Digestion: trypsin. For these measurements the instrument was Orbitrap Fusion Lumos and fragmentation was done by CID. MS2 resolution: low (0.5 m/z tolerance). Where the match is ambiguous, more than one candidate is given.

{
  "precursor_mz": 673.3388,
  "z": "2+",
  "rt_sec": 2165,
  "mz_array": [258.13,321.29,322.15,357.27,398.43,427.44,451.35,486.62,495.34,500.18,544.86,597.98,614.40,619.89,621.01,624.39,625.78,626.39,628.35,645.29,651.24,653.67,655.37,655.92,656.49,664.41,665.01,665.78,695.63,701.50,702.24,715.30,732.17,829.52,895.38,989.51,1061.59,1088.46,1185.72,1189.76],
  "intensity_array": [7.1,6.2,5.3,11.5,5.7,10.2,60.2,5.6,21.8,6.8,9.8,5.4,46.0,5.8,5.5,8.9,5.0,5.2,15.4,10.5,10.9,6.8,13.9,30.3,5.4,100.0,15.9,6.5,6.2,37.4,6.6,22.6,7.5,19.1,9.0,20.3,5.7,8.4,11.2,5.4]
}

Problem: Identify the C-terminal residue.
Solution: Lysine, written K.

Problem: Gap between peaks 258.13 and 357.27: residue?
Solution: A gap of 99.14 fits valine (V), residue mass 99.07.

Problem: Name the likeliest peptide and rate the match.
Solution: QEVC(cam)QSYK(tmtpro) - very strong, 99%

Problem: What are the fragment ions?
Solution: parent-H2O^2 664.41; y1 451.35; y2 614.40; y3 701.50; b6-NH3 715.30; y5^2 495.34; y5 989.51; y4 829.52; b5-NH3 628.35; b3 357.27; b5 645.29; y6^2 544.86; b7 895.38; y6 1088.46; b2 258.13; b4-NH3 500.18

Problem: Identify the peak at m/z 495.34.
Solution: m/z 495.34 corresponds to y5^2, i.e. the last 5 residues (CQSYK), charge 2+.

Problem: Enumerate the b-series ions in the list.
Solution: b2, b3, b5 and b7.

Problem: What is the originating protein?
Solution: Annexin A6 (ANXA6, P08133), residues 56 to 63.

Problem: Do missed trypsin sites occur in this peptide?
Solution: Missed sites: 0.